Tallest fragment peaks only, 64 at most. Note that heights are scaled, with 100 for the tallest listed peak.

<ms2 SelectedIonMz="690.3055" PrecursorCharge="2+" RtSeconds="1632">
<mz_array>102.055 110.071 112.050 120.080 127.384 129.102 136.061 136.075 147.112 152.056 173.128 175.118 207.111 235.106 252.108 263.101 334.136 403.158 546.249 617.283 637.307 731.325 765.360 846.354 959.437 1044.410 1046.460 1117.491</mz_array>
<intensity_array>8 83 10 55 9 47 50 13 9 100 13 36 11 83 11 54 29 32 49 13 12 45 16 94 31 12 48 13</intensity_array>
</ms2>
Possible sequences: {"DFASIDNAP[Oxidation]EER": "70%", "anything else": "30%"}
What each peak is: {"175.118": "y_1", "546.249": "y_4", "617.283": "y_5", "731.325": "y_6", "846.354": "y_7", "959.437": "y_8", "1046.460": "y_9", "1117.491": "y_10", "263.101": "b_2", "334.136": "b_3", "403.158": "b_4-H2O", "235.106": "a_2", "102.055": "immonium E", "120.080": "immonium F"}

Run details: In terms of species, the sample is from Vibrio cholerae O1 biovar El Tor str. N16961. Recorded for this sample: material: cell lysate immunoprecipitate; genotype: wild type with SPA-tagged vcdP over-expression plasmid; treatment: anti-FLAG pull-down; medium: LB; time: mid-log phase. The protease used was trypsin. Fragmentation was carried out by HCD, with Q Exactive Plus as the instrument.